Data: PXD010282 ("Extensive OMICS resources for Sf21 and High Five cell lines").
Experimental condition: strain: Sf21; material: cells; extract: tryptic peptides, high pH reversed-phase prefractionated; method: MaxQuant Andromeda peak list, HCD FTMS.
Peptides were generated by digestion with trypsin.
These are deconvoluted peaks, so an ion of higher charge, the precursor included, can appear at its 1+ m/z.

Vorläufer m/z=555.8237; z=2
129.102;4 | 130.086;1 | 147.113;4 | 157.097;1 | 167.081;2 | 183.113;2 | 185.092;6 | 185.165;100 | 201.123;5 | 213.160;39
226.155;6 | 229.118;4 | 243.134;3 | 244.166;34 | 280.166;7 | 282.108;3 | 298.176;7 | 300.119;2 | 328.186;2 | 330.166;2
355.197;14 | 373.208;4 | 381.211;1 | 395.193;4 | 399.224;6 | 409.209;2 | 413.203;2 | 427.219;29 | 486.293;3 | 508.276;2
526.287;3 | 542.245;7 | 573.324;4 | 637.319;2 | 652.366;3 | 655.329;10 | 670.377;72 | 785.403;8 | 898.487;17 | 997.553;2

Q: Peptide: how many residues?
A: Residues: 10.

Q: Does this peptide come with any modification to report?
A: No reportable modification.

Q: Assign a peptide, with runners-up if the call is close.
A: LVLDPSLEPK
Probability: 0.99

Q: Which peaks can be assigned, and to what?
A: 185.165 [a2+]; 670.377 [y6+]; 213.160 [b2+]; 244.166 [y2+]; 427.219 [internal PSLE]; 898.487 [y8+]; 355.197 [y3-H2O+]; 785.403 [y7+]; 298.176 [internal PSL]; 280.166 [internal PSL-H2O]; 226.155 [y2-H2O+]; 185.092 [internal PS]; 201.123 [internal SL]; 129.102 [y1-H2O+]; 573.324 [y5+]; 147.113 [y1+]; 373.208 [y3+]; 229.118 [internal LD]; 652.366 [y6-H2O+]; 486.293 [y4+]; 243.134 [internal LE]; 282.108 [internal DPS-H2O]; 413.203 [internal LDPS]; 183.113 [internal SL-H2O]; 167.081 [internal PS-H2O]; 997.553 [y9+]; 330.166 [internal SLE]; 300.119 [internal DPS]; 328.186 [internal VLD]; 157.097 [internal PS-CO]; 130.086 [y1-NH3+]

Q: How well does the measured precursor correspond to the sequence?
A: -0.3 ppm, based on a calculated m/z of 555.8239.

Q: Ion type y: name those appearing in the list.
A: y1, y2, y3, y4, y5, y6, y7, y8 and y9.

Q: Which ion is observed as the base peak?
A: The ion at m/z 185.165 is a2+, corresponding to the first 2 residues (LV), charge 1+, minus CO.